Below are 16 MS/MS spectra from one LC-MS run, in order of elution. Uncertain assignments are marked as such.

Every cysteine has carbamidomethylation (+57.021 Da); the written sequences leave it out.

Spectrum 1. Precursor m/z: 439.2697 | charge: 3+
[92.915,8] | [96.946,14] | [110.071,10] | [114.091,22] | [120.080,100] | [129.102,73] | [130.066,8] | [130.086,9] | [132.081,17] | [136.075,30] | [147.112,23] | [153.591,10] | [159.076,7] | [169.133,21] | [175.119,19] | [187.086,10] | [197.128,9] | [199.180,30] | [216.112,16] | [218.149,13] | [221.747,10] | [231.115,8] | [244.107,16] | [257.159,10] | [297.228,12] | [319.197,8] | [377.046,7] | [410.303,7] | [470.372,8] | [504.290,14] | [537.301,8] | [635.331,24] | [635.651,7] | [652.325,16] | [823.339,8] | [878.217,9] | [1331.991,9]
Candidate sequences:
  LIKPVLDAFTAK (confidence 90%)
Share of listed intensity explained: 48% | Protein match: ABC transporter, periplasmic binding component, putative Fe3+ transport system (NITMOv2_0915, A0A0K2G903)
Peaks accounted for: y1 147.11 | y2 218.15 | y3 319.20 | y5 537.30 | y6 652.33 | y1-H2O 129.10 | y1-NH3 130.09 | b3-H2O 2+ 169.13 | a2 199.18 | imm(F) 120.08

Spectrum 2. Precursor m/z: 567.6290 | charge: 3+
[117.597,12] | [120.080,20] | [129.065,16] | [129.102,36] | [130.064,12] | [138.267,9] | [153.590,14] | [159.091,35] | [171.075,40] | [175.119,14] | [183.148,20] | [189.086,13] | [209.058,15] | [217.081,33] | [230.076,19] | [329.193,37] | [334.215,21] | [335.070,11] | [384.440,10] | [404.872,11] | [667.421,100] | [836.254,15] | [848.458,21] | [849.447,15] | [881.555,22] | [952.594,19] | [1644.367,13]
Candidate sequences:
  TDGGMWTATIPLKPGR (confidence 90%)
Share of listed intensity explained: 52% | Protein match: Putative Glycosyl hydrolase, family 13 (NITMOv2_1021, A0A0K2G926)
Peaks accounted for: y1 175.12 | y3 329.19 | y6 667.42 | y6 2+ 334.22 | y8 881.56 | y9 952.59 | b2 217.08 | a2 189.09 | internal-DGG 230.08 | imm(W) 159.09

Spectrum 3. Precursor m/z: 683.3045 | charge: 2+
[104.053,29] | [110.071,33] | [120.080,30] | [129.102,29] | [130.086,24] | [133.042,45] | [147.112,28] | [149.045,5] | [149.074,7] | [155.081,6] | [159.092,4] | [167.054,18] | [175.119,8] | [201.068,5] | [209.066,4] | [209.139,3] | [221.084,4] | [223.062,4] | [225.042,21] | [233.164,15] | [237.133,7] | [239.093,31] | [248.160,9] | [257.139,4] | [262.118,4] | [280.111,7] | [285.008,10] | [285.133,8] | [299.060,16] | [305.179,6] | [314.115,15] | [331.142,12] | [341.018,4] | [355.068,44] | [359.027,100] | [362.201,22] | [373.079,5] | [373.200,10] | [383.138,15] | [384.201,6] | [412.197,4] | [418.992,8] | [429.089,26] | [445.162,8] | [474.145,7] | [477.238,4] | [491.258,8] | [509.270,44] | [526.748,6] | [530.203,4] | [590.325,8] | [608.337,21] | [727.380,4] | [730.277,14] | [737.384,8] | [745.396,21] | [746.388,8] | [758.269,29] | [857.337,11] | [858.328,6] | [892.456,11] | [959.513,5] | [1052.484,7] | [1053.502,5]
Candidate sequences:
  (-17.03)-QAMCFHVFGGTK (confidence 99%)
Share of listed intensity explained: 55% | Protein match: Large ribosomal subunit protein uL14 (rplN, A0A0K2G9V3)
Peaks accounted for: y1 147.11 | y2 248.16 | y3 305.18 | y4 362.20 | y5 509.27 | y6 608.34 | y7 745.40 | y7 2+ 373.20 | y8 892.46 | y9 1052.48 | y9 2+ 526.75 | b3 314.12 | b4 474.15 | b6 758.27 | b7 857.34 | y1-H2O 129.10 | y1-NH3 130.09 | y5-H2O 491.26 | y6-H2O 590.33 | y7-H2O 727.38 | a2 155.08 | a6 730.28 | internal-HV-CO 209.14 | internal-HV 237.13 | internal-FH-CO 257.14 | internal-FGG 262.12 | internal-FH 285.13 | internal-FHV 384.20 | internal-CFH 445.16 | imm(M) 104.05 | imm(H) 110.07 | imm(F) 120.08 | imm(C(cam)) 133.04

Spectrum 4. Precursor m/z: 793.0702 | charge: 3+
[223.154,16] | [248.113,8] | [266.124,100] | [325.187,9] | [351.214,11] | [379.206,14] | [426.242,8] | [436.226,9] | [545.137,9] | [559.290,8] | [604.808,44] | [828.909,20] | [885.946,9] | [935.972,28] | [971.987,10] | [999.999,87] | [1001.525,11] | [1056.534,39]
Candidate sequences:
  AGHLGATLYAVDAASYFSRPGPR (confidence 90%)
Share of listed intensity explained: 84% | Protein match: ABC-type transport system periplasmic binding protein (NITMOv2_1427, A0A0K2GAE3)
Peaks accounted for: y4 426.24 | y11 2+ 604.81 | y15 2+ 828.91 | y17 2+ 935.97 | y19 2+ 1000.00 | y20 2+ 1056.53 | b3 266.12 | b4 379.21 | b5 436.23 | b3-H2O 248.11 | a4 351.21

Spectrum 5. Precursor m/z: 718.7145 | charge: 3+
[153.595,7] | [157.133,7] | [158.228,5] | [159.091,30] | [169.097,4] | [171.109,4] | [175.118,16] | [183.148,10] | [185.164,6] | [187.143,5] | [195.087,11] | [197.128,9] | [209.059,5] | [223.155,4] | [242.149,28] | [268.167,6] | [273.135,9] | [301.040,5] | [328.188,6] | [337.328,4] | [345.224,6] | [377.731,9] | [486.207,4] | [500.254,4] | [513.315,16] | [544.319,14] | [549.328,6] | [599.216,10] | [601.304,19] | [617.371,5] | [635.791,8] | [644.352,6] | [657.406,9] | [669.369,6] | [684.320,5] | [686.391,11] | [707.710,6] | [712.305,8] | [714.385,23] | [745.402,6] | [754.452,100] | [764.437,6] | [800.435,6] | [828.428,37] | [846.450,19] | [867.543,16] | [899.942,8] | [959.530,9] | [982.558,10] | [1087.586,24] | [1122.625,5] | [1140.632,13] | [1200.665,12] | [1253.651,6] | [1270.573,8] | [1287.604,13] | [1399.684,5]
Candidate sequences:
  RQTNTINWGTDLPLAQGIR (confidence 99%)
Share of listed intensity explained: 54% | Protein match: aldehyde dehydrogenase (NAD(+)) (NITMOv2_4411, A0A0K2GIL8)
Peaks accounted for: y1 175.12 | y3 345.22 | y5 544.32 | y6 657.41 | y7 754.45 | y7 2+ 377.73 | y8 867.54 | y9 982.56 | y11 1140.63 | b4 500.25 | b5 601.30 | b6 714.39 | b7 828.43 | b11 1287.60 | y11-H2O 1122.63 | b11-NH3 1270.57 | b11-NH3 2+ 635.79 | a6 686.39 | a7 800.44 | imm(W) 159.09

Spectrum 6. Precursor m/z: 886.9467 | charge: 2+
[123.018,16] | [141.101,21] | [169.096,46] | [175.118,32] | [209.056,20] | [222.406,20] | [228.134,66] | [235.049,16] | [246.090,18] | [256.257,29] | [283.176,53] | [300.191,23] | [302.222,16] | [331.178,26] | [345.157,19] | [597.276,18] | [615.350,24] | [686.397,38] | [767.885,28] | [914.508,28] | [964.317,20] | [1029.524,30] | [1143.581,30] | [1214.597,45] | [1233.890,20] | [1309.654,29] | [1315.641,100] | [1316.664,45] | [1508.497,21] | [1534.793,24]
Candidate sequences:
  LGGMVTANDEVAAALQGR (confidence 99%)
Share of listed intensity explained: 47% | Protein match: Putative Carboxymethylenebutenolidase (NITMOv2_2241, A0A0K2GDG4)
Peaks accounted for: y1 175.12 | y6 615.35 | y7 686.40 | y9 914.51 | y10 1029.52 | y11 1143.58 | y12 1214.60 | y13 1315.64 | b3 228.13 | internal-GGM 246.09 | internal-GGMV 345.16

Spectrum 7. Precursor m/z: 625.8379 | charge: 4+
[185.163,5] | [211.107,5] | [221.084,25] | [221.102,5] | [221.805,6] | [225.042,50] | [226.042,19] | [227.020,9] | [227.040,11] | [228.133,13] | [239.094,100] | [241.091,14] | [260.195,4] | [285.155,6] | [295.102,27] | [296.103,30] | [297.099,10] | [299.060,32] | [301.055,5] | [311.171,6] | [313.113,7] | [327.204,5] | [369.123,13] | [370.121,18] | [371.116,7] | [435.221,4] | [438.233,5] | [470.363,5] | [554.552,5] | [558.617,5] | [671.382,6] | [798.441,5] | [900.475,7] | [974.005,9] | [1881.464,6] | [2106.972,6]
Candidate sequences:
  VQGAVVFDSVQFHYRPDVPVIK (confidence 60%)
Peaks accounted for: y2 260.20 | y15 2+ 900.48 | y16 2+ 974.01 | b2 228.13 | b3 285.16 | b2-NH3 211.11 | b5-NH3 438.23

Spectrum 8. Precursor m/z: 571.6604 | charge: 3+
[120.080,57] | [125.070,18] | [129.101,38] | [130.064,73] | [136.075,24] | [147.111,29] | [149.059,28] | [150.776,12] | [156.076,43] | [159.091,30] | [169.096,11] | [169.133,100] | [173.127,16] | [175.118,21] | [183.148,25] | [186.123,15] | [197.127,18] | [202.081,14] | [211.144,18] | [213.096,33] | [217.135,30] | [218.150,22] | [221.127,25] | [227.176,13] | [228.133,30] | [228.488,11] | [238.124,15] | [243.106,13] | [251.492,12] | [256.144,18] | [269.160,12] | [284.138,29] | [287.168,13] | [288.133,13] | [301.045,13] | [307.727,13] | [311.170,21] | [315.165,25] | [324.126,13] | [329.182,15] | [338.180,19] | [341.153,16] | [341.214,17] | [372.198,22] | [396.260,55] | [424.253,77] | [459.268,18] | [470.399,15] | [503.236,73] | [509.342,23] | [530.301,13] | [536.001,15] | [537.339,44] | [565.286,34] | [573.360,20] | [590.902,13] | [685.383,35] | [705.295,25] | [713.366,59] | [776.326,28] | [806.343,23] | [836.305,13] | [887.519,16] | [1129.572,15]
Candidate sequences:
  RNTMPILSNILLEAK (confidence 99%)
Share of listed intensity explained: 20% | Protein match: Beta sliding clamp (dnaN, A0A0K2G663)
Peaks accounted for: y1 147.11 | y2 218.15 | y5 573.36 | y8 887.52 | b3 372.20 | b4 503.24 | b6 713.37 | y1-H2O 129.10 | y3-H2O 329.18 | a6 685.38

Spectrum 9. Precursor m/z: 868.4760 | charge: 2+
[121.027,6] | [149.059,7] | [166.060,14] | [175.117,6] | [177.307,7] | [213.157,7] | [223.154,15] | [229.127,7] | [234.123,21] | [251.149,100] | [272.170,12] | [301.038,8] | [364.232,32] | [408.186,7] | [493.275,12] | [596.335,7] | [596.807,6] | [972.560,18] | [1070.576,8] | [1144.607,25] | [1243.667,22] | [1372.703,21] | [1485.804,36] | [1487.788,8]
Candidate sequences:
  LHLEVGDAAQFIAVPR (confidence 90%)
Share of listed intensity explained: 73% | Protein match: Putative Acriflavine resistance protein A (NITMOv2_2411, A0A0K2GCZ0)
Peaks accounted for: y1 175.12 | y2 272.17 | y9 972.56 | y11 1144.61 | y12 1243.67 | y13 1372.70 | y14 1485.80 | b2 251.15 | b3 364.23 | b4 493.28 | a2 223.15

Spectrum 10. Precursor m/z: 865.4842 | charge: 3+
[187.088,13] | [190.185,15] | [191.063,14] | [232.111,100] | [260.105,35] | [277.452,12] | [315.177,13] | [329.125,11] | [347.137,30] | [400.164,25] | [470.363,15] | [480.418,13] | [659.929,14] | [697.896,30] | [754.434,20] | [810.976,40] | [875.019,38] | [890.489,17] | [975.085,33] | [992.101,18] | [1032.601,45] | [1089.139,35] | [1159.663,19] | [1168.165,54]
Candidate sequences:
  CVSALDSLKLIPEQQVGVNIVRR (confidence 90%)
Share of listed intensity explained: 78% | Protein match: Chaperonin GroEL (groEL, A0A0K2G9S5)
Peaks accounted for: y12 2+ 697.90 | y13 2+ 754.43 | y14 2+ 810.98 | y15 2+ 875.02 | y17 2+ 975.09 | y18 2+ 1032.60 | y19 2+ 1089.14 | y21 2+ 1168.17 | b2 260.11 | b3 347.14 | y21-NH3 2+ 1159.66 | b3-H2O 329.13 | b4-H2O 400.16 | a2 232.11

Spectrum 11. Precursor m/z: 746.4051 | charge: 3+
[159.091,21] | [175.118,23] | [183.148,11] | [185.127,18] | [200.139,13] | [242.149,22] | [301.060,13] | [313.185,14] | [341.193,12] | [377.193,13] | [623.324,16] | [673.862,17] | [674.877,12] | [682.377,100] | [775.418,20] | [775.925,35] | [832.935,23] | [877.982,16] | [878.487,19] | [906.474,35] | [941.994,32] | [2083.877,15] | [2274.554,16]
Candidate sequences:
  LGLAAFDSVPPLPSERFPAPR (confidence 90%)
Share of listed intensity explained: 66% | Protein match: Uncharacterized protein (NITMOv2_4335, A0A0K2GIE9)
Peaks accounted for: y1 175.12 | y12 2+ 682.38 | y14 2+ 775.42 | y15 2+ 832.94 | y16 2+ 906.47 | y17 2+ 941.99 | y12-NH3 2+ 673.86 | internal-LA 185.13 | internal-GLA 242.15 | internal-GLAA 313.19 | y14 2+ isotope 775.93

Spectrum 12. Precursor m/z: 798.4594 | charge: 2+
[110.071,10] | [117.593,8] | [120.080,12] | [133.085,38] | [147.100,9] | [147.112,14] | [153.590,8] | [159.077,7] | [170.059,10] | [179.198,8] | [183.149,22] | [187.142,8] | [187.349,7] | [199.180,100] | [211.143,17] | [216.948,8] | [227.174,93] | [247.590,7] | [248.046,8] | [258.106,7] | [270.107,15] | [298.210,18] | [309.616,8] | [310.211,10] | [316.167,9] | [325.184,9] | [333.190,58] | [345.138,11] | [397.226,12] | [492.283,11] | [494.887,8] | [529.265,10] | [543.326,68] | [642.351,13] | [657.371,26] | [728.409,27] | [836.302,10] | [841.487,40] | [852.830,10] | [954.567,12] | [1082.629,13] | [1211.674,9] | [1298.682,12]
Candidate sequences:
  LLASEQILANPIWK (confidence 99%)
Share of listed intensity explained: 68% | Protein match: Uncharacterized protein (NITMOv2_2092, A0A0K2GCD0)
Peaks accounted for: y1 147.11 | y2 333.19 | y4 543.33 | y5 657.37 | y6 728.41 | y7 841.49 | y8 954.57 | y9 1082.63 | y10 1211.67 | b2 227.17 | b3 298.21 | y2-NH3 316.17 | a2 199.18 | internal-AS 159.08 | internal-PI-CO 183.15 | internal-PI 211.14 | internal-EQ 258.11 | internal-NPI 325.18 | internal-SEQ 345.14

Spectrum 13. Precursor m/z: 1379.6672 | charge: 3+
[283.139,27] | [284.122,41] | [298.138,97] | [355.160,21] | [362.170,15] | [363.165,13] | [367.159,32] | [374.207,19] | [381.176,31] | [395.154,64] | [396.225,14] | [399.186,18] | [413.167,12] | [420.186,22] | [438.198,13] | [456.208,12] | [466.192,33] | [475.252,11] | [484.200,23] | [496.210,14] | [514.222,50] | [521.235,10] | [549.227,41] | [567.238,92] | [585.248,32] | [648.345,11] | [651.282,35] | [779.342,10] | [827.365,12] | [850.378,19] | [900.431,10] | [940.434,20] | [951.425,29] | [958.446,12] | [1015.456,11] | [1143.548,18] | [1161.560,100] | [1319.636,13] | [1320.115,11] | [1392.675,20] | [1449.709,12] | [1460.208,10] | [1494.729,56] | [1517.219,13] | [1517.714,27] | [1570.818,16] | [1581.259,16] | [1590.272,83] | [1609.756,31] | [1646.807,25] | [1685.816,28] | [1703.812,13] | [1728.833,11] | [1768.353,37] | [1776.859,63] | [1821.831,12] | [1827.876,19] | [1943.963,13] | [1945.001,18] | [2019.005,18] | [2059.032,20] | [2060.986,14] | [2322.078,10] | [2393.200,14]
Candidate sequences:
  EGPEATPYLPNAIFTTNPFVRPDDYGIPITAQHHDDK (confidence 90%)
Share of listed intensity explained: 75% | Protein match: Putative Nitrite oxidoreductase, alpha subunit (NITMOv2_4538, A0A0K2GJY5)
Peaks accounted for: y4 514.22 | y5 651.28 | y6 779.34 | y7 850.38 | y8 951.43 | y10 1161.56 | y13 1494.73 | y14 1609.76 | y16 1821.83 | y24 2+ 1392.68 | y28 2+ 1590.27 | y29 2+ 1646.81 | y31 2+ 1776.86 | b3 284.12 | b4 413.17 | b5 484.20 | b6 585.25 | b9 958.45 | b19 2060.99 | y4-H2O 496.21 | y10-H2O 1143.55 | y28-H2O 2+ 1581.26 | y31-NH3 2+ 1768.35 | b4-H2O 395.15 | b5-H2O 466.19 | b6-H2O 567.24 | b8-H2O 827.37 | b9-H2O 940.43 | b16-NH3 1685.82 | a5 456.21 | internal-PNA 283.14 | internal-PEA 298.14 | internal-GPEA 355.16 | internal-TPY 362.17 | internal-PYL 374.21 | internal-LPNA 396.23 | internal-PEAT 399.19 | internal-TPYL 475.25 | internal-PITAQH 648.35

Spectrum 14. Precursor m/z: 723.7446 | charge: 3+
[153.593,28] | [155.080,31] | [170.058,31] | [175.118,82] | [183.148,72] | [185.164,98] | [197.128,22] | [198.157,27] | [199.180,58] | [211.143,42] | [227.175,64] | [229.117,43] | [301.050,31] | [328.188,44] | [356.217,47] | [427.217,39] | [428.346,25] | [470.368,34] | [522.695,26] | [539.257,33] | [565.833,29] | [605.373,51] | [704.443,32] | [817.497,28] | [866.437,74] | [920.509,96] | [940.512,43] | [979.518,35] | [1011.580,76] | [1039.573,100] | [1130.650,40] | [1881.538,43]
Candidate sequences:
  ILELREEGVPLSEVAVLFR (confidence 90%)
Share of listed intensity explained: 61% | Protein match: DNA 3'-5' helicase (NITMOv2_1186, A0A0K2G9J8)
Peaks accounted for: y1 175.12 | y5 605.37 | y6 704.44 | y8 920.51 | y10 1130.65 | y10 2+ 565.83 | b2 227.18 | b3 356.22 | b8 940.51 | b9 1039.57 | a2 199.18 | a9 1011.58 | internal-PL-CO 183.15 | internal-VP 197.13 | internal-PL 211.14 | internal-EV 229.12 | internal-PLSE 427.22

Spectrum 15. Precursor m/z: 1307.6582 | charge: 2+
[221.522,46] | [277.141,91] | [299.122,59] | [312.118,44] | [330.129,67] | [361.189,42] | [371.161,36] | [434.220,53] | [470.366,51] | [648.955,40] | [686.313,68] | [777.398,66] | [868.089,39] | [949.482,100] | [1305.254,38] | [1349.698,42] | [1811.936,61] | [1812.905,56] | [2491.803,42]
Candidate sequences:
  EEALNFVADYLSSLITATEIESAK (confidence 90%)
Share of listed intensity explained: 52% | Protein match: Uncharacterized protein (NITMOv2_0252, A0A0K2G6U1)
Peaks accounted for: y4 434.22 | y7 777.40 | y9 949.48 | y13 1349.70 | y17 1811.94 | b3 330.13 | b3-H2O 312.12 | b6-H2O 686.31 | internal-NFV 361.19

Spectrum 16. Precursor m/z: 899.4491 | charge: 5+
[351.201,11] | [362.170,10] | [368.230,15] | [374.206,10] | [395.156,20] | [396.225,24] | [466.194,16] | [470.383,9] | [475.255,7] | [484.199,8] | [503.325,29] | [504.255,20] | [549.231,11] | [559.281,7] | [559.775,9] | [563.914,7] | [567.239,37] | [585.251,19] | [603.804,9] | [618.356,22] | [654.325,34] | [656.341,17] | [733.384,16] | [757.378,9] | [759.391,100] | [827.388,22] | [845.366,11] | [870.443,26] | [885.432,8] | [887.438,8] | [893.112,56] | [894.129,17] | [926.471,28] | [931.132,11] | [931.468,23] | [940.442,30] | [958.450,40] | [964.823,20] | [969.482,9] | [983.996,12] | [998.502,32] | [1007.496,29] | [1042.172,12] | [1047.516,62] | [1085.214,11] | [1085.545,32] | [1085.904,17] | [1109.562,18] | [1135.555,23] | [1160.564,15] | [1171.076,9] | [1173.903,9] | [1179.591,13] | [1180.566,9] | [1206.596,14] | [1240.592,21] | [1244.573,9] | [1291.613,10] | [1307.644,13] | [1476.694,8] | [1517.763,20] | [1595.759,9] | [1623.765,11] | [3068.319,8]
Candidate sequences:
  EGPEATPYLPNAIFTTNPFVRPDDYGIPITAQHHDDKTVR (confidence 90%)
Share of listed intensity explained: 73% | Protein match: Putative Nitrite oxidoreductase, alpha subunit (NITMOv2_4538, A0A0K2GJY5)
Peaks accounted for: y4 503.33 | y5 618.36 | y6 733.38 | y7 870.44 | y8 1007.50 | y8 2+ 504.26 | y9 1135.56 | y10 1206.60 | y10 2+ 603.80 | y11 1307.64 | y11 2+ 654.33 | y13 1517.76 | y13 2+ 759.39 | y23 3+ 893.11 | y24 3+ 931.13 | y25 3+ 964.82 | y26 3+ 998.50 | y27 3+ 1047.52 | y28 3+ 1085.21 | b5 484.20 | b6 585.25 | b8 845.37 | b9 958.45 | b12 1240.59 | y9-H2O 2+ 559.28 | y9-NH3 2+ 559.78 | b4-H2O 395.16 | b5-H2O 466.19 | b6-H2O 567.24 | b9-H2O 940.44 | internal-TPY 362.17 | internal-PYL 374.21 | internal-LPNA 396.23 | internal-TPYL 475.26 | internal-PYLPNA 656.34 | y24 3+ isotope 931.47 | y28 3+ isotope 1085.55

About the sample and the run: Origin (species): Nitrospira moscoviensis. Digestion enzyme: trypsin. Measurements were performed with Q Exactive as the instrument.